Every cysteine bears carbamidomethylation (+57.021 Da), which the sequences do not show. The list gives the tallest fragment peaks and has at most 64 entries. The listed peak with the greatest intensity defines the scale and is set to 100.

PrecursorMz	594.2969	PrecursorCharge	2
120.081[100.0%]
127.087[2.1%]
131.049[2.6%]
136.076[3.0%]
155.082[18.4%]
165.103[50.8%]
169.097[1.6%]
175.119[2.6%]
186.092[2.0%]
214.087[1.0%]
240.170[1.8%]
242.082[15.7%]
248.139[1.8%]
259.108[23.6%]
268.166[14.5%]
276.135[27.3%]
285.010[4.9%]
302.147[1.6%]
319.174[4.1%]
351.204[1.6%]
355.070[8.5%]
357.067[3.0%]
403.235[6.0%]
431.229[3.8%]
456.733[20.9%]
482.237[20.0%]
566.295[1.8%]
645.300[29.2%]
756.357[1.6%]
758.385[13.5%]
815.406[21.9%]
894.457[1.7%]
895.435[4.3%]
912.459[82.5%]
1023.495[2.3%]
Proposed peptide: FQPGLYYSGR (prob. 99%)
Modifications: none
Molecular formula: C56H78N14O15
Calculated mass: 1186.5771 Da
Precursor error: +1.8 ppm
Intensity explained: 79%
Bond coverage: 7 of 9
From protein: Alsin (ALS2, Q96Q42)
Organism: Homo sapiens
Order not fixed by the main ion series: F1-Q2, S8-G9
Matched peaks:
120.081  imm. F
127.087  internal-PG-CO
136.076  imm. Y
155.082  internal-PG
175.119  y1+
248.139  a2+
259.108  b2-NH3+
268.166  internal-PGL
276.135  b2+
302.147  y3-NH3+
319.174  y3+
431.229  internal-PGLY
456.733  y8++
482.237  y4+
645.300  y5+
758.385  y6+
815.406  y7+
895.435  y8-NH3+
912.459  y8+
1023.495  y9-NH3+

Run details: The sample was taken from Homo sapiens. Fragmentation technique: HCD.